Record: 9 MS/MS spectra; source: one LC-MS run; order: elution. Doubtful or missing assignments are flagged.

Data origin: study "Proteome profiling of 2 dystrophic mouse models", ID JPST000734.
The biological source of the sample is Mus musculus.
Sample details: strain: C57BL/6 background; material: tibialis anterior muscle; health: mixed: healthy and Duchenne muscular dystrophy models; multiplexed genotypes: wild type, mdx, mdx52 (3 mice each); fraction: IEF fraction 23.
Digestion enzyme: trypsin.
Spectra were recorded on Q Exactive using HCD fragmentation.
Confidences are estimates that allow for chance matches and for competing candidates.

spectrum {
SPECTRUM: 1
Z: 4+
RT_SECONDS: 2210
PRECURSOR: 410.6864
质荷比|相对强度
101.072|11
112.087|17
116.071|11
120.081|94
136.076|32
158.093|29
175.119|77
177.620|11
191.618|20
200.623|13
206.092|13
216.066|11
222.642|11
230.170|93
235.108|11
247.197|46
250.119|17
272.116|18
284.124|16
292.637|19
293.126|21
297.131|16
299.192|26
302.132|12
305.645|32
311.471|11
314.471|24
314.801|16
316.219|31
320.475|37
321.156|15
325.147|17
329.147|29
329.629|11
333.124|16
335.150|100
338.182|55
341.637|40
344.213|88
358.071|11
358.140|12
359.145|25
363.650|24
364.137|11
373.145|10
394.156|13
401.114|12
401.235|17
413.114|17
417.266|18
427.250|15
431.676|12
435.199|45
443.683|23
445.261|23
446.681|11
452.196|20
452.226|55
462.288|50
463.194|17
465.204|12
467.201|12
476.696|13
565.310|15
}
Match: [TMT6plex]-NTQDFSDINYR + a calcium ion in place of two protons (+37.947 Da) (site open), probability 0.90
Fragment assignments: [(101.072, "imm. Q"), (112.087, "imm. R-NH3"), (120.081, "imm. F"), (136.076, "imm. Y"), (158.093, "y1-NH3"), (175.119, "y1"), (230.170, "whole tag"), (316.219, "a1"), (321.156, "y2-NH3"), (338.182, "y2"), (344.213, "b1"), (394.156, "y6-H2O++"), (417.266, "a2"), (427.250, "b2-H2O"), (435.199, "y3-NH3"), (445.261, "b2"), (452.226, "y3"), (476.696, "y7++"), (565.310, "y4")]

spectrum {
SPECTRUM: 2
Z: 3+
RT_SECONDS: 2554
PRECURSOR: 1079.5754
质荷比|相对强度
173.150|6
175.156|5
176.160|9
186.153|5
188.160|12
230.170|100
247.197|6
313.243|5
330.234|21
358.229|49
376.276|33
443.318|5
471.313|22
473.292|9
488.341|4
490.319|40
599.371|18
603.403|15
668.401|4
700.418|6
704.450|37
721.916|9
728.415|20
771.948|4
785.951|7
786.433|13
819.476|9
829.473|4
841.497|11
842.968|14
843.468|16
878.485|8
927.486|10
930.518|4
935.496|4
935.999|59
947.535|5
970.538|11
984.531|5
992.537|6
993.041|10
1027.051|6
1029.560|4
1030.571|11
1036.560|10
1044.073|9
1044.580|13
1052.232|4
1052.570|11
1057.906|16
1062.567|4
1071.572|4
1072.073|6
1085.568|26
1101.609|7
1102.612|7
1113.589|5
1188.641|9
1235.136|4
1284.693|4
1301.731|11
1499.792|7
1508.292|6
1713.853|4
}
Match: [TMT6plex]-QLQELEDK[TMT6plex]QNADISAM[Oxidation]QDTINK[TMT6plex] picked at isotope +1, probability 0.99
Fragment assignments: [(230.170, "whole tag"), (330.234, "a1"), (358.229, "b1"), (376.276, "y1"), (443.318, "a2"), (471.313, "b2"), (473.292, "y2-NH3"), (490.319, "y2"), (599.371, "b3"), (603.403, "y3"), (700.418, "a4"), (704.450, "y4"), (721.916, "b8++"), (728.415, "b4"), (785.951, "b9++"), (819.476, "y5"), (841.497, "b5"), (842.968, "b10++"), (843.468, "b10++ M+1"), (878.485, "b11++"), (927.486, "b12-NH3++"), (930.518, "y6-NH3"), (935.999, "b12++"), (947.535, "y6"), (970.538, "b6"), (992.537, "b13++"), (993.041, "b13++ M+1"), (1027.051, "b14-H2O++"), (1030.571, "y7-CH4SO"), (1057.906, "parent-CH4SO+++"), (1062.567, "b15-H2O++"), (1071.572, "b15++"), (1072.073, "b15++ M+1"), (1085.568, "b7"), (1101.609, "y8-CH4SO"), (1102.612, "y8-CH4SO M+1"), (1188.641, "y9-CH4SO"), (1301.731, "y10-CH4SO")]

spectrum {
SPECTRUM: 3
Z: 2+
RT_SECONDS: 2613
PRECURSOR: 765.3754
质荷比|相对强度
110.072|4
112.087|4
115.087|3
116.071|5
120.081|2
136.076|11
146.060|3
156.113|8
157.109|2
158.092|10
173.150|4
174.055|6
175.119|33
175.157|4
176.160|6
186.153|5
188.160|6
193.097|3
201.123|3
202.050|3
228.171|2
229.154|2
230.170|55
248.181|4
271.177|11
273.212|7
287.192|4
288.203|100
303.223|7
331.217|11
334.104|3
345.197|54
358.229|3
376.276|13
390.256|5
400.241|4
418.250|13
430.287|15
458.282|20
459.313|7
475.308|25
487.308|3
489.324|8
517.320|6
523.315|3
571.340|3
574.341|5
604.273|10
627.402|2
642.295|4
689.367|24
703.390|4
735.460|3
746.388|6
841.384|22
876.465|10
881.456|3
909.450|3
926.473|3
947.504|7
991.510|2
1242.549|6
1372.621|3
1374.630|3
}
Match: [TMT6plex]-TSVGDGYW[Dioxidation]DLR, probability 0.90
Fragment assignments: [(112.087, "imm. R-NH3"), (136.076, "imm. Y"), (157.109, "y1-H2O"), (158.092, "y1-NH3"), (175.119, "y1"), (230.170, "whole tag"), (271.177, "y2-NH3"), (288.203, "y2"), (303.223, "a1"), (331.217, "b1"), (334.104, "internal-W[Dioxidation]D"), (390.256, "a2"), (400.241, "b2-H2O"), (418.250, "b2"), (489.324, "a3"), (517.320, "b3"), (574.341, "b4"), (604.273, "y4-NH3"), (689.367, "b5"), (746.388, "b6"), (841.384, "y6"), (881.456, "a7"), (909.450, "b7"), (1242.549, "b9")]

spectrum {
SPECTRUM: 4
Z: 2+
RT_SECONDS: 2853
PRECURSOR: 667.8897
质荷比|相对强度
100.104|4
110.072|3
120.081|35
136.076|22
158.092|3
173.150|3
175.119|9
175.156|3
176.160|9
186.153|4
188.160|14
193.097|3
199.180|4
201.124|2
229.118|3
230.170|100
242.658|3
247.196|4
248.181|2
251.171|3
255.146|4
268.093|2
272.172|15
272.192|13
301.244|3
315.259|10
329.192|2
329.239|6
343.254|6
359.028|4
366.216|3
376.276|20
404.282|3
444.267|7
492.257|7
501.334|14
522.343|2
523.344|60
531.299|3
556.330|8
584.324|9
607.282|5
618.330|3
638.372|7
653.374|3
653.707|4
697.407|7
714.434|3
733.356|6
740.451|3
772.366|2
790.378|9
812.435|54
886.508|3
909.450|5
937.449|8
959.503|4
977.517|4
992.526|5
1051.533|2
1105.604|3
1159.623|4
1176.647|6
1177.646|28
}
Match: [TMT6plex]-ID[Dehydrated]GSLDFK[TMT6plex], probability 0.65 or [TMT6plex]-IDGS[Dehydrated]LDFK[TMT6plex], probability 0.20
Fragment assignments (best match): [(120.081, "imm. F"), (230.170, "whole tag"), (315.259, "a1"), (343.254, "b1"), (376.276, "y1"), (523.344, "y2"), (556.330, "a4"), (584.324, "b4"), (638.372, "y3"), (697.407, "b5"), (812.435, "b6"), (959.503, "b7"), (992.526, "y7")]

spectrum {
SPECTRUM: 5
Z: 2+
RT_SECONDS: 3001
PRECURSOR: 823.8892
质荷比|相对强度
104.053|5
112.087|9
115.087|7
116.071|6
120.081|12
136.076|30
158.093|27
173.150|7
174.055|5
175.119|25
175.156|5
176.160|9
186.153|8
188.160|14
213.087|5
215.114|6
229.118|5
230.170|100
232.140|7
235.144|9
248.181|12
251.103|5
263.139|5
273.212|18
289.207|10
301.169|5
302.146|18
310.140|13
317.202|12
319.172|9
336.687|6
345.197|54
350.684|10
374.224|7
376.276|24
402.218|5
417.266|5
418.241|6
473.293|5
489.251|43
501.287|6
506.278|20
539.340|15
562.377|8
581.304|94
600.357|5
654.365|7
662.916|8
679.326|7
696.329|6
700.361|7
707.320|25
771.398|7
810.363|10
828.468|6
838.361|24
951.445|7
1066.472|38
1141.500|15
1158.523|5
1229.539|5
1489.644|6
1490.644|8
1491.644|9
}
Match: [TMT6plex]-SGDW[Dioxidation]MIDYVSGR, probability 0.90
Fragment assignments: [(104.053, "imm. M"), (112.087, "imm. R-NH3"), (136.076, "imm. Y"), (158.093, "y1-NH3"), (175.119, "y1"), (215.114, "y2-NH3"), (229.118, "internal-ID"), (230.170, "whole tag"), (232.140, "y2"), (235.144, "internal-YV-CO"), (263.139, "internal-YV"), (289.207, "a1"), (302.146, "y3-NH3"), (317.202, "b1"), (319.172, "y3"), (374.224, "b2"), (418.241, "y4"), (489.251, "b3"), (581.304, "y5"), (679.326, "a4"), (696.329, "y6"), (707.320, "b4"), (810.363, "a5"), (838.361, "b5"), (951.445, "b6"), (1066.472, "b7"), (1141.500, "y9-NH3"), (1158.523, "y9"), (1229.539, "b8")]

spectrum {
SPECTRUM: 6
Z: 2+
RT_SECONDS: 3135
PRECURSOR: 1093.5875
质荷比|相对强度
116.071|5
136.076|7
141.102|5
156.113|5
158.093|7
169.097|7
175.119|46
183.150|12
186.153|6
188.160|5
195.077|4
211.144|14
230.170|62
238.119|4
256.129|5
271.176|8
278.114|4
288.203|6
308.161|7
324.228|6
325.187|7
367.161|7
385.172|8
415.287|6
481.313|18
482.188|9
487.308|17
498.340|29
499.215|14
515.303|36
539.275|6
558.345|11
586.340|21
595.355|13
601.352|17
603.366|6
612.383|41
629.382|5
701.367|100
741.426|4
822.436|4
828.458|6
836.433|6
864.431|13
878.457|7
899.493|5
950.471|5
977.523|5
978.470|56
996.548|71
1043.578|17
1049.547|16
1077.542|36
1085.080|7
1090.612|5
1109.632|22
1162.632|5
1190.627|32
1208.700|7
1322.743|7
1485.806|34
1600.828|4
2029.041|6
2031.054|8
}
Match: [TMT6plex]-GK[Succinyl]ADYNVLPASENPLLR, probability 0.90
Fragment assignments: [(136.076, "imm. Y"), (141.102, "internal-PA-CO"), (158.093, "y1-NH3"), (169.097, "internal-PA"), (175.119, "y1"), (183.150, "internal-LP-CO"), (211.144, "internal-LP"), (230.170, "whole tag"), (238.119, "internal-PAS-H2O"), (256.129, "internal-PAS"), (271.176, "y2-NH3"), (278.114, "internal-YN"), (288.203, "y2"), (324.228, "internal-PLL"), (325.187, "internal-NPL"), (385.172, "internal-PASE"), (481.313, "y4-NH3"), (487.308, "a2"), (498.340, "y4"), (499.215, "internal-PASEN"), (515.303, "b2"), (558.345, "a3"), (586.340, "b3"), (595.355, "y5-NH3"), (612.383, "y5"), (701.367, "b4"), (741.426, "y6"), (828.458, "y7"), (836.433, "y15++"), (864.431, "b5"), (899.493, "y8"), (978.470, "b6"), (996.548, "y9"), (1049.547, "a7"), (1077.542, "b7"), (1085.080, "parent-NH3++"), (1109.632, "y10"), (1162.632, "a8"), (1190.627, "b8"), (1208.700, "y11"), (1322.743, "y12"), (1485.806, "y13"), (1600.828, "y14")]

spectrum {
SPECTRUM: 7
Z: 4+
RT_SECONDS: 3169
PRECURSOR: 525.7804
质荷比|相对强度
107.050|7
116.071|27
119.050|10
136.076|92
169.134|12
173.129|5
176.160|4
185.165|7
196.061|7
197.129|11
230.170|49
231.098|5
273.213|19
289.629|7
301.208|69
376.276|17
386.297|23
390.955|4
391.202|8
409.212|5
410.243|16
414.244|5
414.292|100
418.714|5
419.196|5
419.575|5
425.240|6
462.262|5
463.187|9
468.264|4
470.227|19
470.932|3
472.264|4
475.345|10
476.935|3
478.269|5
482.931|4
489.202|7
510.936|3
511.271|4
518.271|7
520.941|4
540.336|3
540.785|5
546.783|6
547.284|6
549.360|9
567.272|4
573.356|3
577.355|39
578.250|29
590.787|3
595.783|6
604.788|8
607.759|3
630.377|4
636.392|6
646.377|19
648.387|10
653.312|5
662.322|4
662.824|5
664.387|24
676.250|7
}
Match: [TMT6plex]-ALYSLGSK[TMT6plex]EDPVLDP with a calcium ion in place of two protons (+37.947 Da) (unlocalised), probability 0.90
Fragment assignments: [(116.071, "y1"), (136.076, "imm. Y"), (169.134, "internal-PV-CO"), (197.129, "internal-PV"), (230.170, "whole tag"), (273.213, "a1"), (301.208, "b1"), (386.297, "a2"), (414.292, "b2"), (425.240, "internal-DPVL"), (463.187, "y4-H2O"), (549.360, "a3"), (577.355, "b3"), (578.250, "y5"), (636.392, "a4"), (646.377, "b4-H2O"), (653.312, "y10-H2O++"), (662.322, "y10++"), (662.824, "y10++ M+1"), (664.387, "b4")]

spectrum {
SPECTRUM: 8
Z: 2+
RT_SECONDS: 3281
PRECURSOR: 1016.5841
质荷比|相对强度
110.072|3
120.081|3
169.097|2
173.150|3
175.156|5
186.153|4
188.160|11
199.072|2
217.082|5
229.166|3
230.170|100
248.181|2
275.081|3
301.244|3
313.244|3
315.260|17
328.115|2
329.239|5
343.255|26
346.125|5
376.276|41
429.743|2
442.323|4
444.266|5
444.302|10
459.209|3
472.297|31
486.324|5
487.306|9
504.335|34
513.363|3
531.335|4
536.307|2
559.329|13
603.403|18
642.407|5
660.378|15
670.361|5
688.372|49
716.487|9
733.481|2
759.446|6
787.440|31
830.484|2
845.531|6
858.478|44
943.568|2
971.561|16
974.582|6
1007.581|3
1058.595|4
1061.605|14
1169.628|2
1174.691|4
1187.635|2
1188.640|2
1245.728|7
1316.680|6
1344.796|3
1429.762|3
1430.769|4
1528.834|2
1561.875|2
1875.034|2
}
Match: [TMT6plex]-LESEVAISEELVQK[TMT6plex], probability 0.99
Fragment assignments: [(199.072, "internal-ES-H2O"), (217.082, "internal-ES"), (230.170, "whole tag"), (315.260, "a1"), (328.115, "internal-ESE-H2O"), (343.255, "b1"), (346.125, "internal-ESE"), (376.276, "y1"), (444.302, "a2"), (459.209, "internal-ISEE"), (472.297, "b2"), (486.324, "y2-H2O"), (487.306, "y2-NH3"), (504.335, "y2"), (531.335, "a3"), (559.329, "b3"), (603.403, "y3"), (660.378, "a4"), (670.361, "b4-H2O"), (688.372, "b4"), (716.487, "y4"), (759.446, "a5"), (787.440, "b5"), (830.484, "a6"), (845.531, "y5"), (858.478, "b6"), (943.568, "a7"), (971.561, "b7"), (974.582, "y6"), (1007.581, "parent-H2O++"), (1058.595, "b8"), (1061.605, "y7"), (1169.628, "b9-H2O"), (1174.691, "y8"), (1187.635, "b9"), (1188.640, "b9 M+1"), (1245.728, "y9"), (1316.680, "b10"), (1344.796, "y10"), (1429.762, "b11"), (1430.769, "b11 M+1"), (1528.834, "b12")]

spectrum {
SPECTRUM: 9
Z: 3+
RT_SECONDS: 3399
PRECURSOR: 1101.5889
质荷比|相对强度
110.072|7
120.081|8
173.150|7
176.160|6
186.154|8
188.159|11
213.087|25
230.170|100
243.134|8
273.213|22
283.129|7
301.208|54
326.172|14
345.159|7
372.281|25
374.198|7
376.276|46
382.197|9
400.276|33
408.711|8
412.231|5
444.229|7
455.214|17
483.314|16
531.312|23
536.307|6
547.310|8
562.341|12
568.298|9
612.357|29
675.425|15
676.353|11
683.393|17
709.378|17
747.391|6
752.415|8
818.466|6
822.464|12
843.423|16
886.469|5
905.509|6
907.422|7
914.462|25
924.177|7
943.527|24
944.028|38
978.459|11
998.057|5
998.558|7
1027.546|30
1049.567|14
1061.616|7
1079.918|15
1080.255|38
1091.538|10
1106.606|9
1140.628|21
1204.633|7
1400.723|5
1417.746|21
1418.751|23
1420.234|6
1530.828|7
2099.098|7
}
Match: [TMT6plex]-AVM[Oxidation]EAC[Carbamidomethyl]ALLPDLEILPSGDRTEIGEK[TMT6plex] picked at isotope +1, probability 0.99
Fragment assignments: [(213.087, "internal-PD"), (230.170, "whole tag"), (243.134, "internal-LE"), (273.213, "a1"), (301.208, "b1"), (326.172, "internal-LPD"), (345.159, "internal-C[Carbamidomethyl]AL"), (372.281, "a2"), (376.276, "y1"), (400.276, "b2"), (455.214, "internal-PDLE"), (483.314, "b3-CH4SO"), (531.312, "y7++"), (547.310, "b3"), (562.341, "y3"), (568.298, "internal-PDLEI"), (612.357, "b4-CH4SO"), (675.425, "y4"), (676.353, "b4"), (683.393, "b5-CH4SO"), (709.378, "y11++"), (747.391, "b5"), (822.464, "y13++"), (843.423, "b6-CH4SO"), (905.509, "y6"), (907.422, "b6"), (914.462, "b7-CH4SO"), (943.527, "y15++"), (944.028, "y15++ M+1"), (978.459, "b7"), (1027.546, "b8-CH4SO"), (1049.567, "y17++"), (1061.616, "y7"), (1079.918, "parent-CH4SO+++"), (1080.255, "parent-CH4SO+++ M+1"), (1091.538, "b8"), (1140.628, "b9-CH4SO"), (1204.633, "b9"), (1400.723, "y11-NH3"), (1417.746, "y11"), (1418.751, "y11 M+1"), (1530.828, "y12")]